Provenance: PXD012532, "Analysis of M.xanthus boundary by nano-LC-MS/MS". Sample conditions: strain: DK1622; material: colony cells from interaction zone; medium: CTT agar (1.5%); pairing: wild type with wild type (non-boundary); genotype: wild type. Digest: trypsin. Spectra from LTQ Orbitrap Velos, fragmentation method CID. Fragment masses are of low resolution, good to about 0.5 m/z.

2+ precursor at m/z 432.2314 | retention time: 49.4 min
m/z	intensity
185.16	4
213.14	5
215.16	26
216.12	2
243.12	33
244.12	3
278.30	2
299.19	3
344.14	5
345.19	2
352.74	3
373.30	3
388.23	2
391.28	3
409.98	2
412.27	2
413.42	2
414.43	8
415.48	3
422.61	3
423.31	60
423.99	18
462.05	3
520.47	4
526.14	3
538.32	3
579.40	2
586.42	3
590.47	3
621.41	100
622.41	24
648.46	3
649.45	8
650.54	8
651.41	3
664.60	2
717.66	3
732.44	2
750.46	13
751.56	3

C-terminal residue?
Lysine, i.e. K.

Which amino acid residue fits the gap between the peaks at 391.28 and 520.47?
Gap of 129.19 observed, consistent with residue mass 129.04 for glutamate (E).

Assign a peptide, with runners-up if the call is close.
LETELMK, probability 0.98

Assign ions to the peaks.
278.30 (y2+), 391.28 (y3+), 520.47 (y4+), 621.41 (y5+), 750.46 (y6+), 243.12 (b2+), 344.14 (b3+), 586.42 (b5+), 373.30 (y3-H2O+), 732.44 (y6-H2O+), 215.16 (a2+), 423.31 (p-H2O++), 423.99 (p-NH3++), 622.41 (y5+ isotope), 751.56 (y6+ isotope)

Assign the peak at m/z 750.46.
m/z 750.46 is due to y6+, that is, the last 6 residues (ETELMK), charge 1+.

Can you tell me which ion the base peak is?
The signal at m/z 621.41 is annotated y5+: the last 5 residues (TELMK), charge 1+.